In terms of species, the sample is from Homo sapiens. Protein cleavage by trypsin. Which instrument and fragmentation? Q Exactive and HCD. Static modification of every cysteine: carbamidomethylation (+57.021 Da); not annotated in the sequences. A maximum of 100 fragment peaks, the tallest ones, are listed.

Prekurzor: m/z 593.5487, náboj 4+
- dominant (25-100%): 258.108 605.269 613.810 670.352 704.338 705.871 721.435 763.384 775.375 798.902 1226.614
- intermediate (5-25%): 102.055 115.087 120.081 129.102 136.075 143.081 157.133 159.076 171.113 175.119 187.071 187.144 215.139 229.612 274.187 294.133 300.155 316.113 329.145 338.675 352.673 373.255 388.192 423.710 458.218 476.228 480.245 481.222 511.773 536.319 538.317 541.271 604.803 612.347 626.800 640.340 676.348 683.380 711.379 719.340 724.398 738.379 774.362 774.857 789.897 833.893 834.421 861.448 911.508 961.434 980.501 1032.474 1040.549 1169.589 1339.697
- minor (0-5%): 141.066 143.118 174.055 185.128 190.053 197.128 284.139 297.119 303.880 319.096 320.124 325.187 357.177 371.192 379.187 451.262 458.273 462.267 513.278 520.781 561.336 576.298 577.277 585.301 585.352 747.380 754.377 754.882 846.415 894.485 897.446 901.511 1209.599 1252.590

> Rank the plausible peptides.
RM(+15.99)ATEVAADALGEEW(+3.99)KGYVVR
Assignment confidence: 90%

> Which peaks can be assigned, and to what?
102.055	E immonium
115.087	internal AA-CO
136.075	Y immonium
143.081	internal AA
143.118	internal VA-CO
157.133	internal AL-CO
159.076	internal AD-CO
171.113	internal VA
175.119	y1
185.128	internal AL
187.071	internal AD
229.612	b4-H2O^2
258.108	internal AAD
274.187	y2
294.133	b5-H2O^2
300.155	internal EVA
316.113	internal GEE
320.124	internal EW(+3.99)
329.145	internal AADA
352.673	b6^2
357.177	internal VAAD
371.192	internal EVAA
373.255	y3
379.187	b7-H2O^2
388.192	b7^2
423.710	b8^2
458.218	b4-H2O
476.228	b4
481.222	b9^2
511.773	y8-H2O^2
520.781	y8^2
536.319	y4
541.271	b5-CH4SO
576.298	y9-H2O^2
577.277	a5
585.301	y9^2
604.803	y10-H2O^2
605.269	b5
613.810	y10^2
640.340	b6-CH4SO
670.352	y11^2
676.348	a6
704.338	b6
705.871	y12^2
711.379	b7-CH4SO
721.435	y6
747.380	a7
754.377	y13-H2O^2
754.882	y13-H2O^2 M+1
763.384	y13^2
775.375	b7
789.897	y14-H2O^2
798.902	y14^2
834.421	y15^2
846.415	b8
894.485	y7-NH3
897.446	b9-CH4SO
911.508	y7
961.434	b9
1032.474	b10
1040.549	y8
1169.589	y9
1226.614	y10
1339.697	y11

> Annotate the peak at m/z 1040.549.
What appears at m/z 1040.549 is y8, namely the last 8 residues (EWKGYVVR), charge 1+.

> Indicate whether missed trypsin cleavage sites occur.
Yes, 2; the enzyme did not cut after R1 and K16.

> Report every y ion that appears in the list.
y1, y2, y3, y4, y6, y7, y8, y9, y10, y11, y12, y13, y14 and y15.